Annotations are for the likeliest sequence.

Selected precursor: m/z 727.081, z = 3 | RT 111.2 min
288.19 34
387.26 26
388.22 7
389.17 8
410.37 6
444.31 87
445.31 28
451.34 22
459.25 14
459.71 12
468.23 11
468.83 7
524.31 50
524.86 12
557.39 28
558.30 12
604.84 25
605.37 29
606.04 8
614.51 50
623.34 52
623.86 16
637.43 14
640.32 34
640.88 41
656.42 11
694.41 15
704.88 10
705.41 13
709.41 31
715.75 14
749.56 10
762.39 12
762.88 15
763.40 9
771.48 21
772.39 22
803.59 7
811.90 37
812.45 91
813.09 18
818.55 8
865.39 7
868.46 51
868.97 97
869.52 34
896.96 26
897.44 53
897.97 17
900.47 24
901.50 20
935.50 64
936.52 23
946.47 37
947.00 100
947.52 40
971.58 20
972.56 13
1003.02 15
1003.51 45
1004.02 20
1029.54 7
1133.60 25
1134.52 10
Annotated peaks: y2 288.19 | y3 387.26 | y3 13C 388.22 | y4 444.31 | y4 13C 445.31 | y5 557.39 | y5 13C 558.30 | b9++ 604.84 | b10++ 640.32 | y6 656.42 | b11++ 704.88 | y14++ 715.75 | b4 749.56 | b12++ 762.88 | y7 771.48 | y15++ 772.39 | b13++ 811.90 | b5-H2O 818.55 | b14++ 868.97 | b15++ 897.44 | y8 900.47 | b6 935.50 | b6 13C 936.52 | b16++ 947.00 | y9 971.58 | y9 13C 972.56 | b17++ 1003.51
First choice: (tmtpro)-FLALSVSDAAEDVIGVIR - high
Chemical formula: C92[13C]7H164N22[15N]2O30; Theoretical neutral mass: 2178.2221 Da; Cleavages seen: 12 of 17; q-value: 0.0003; Order not fixed by the main ion series: F1-A3, S5-V6, S7-A9

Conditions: The specimen is from Streptomyces formicae. Recorded for this sample: material: whole-cell biomass; medium: SFM agar; time: 5 days growth. Digestion was done with trypsin. Instrument: Orbitrap Eclipse (fragmentation by CID). Fragment tolerance: 0.5 m/z.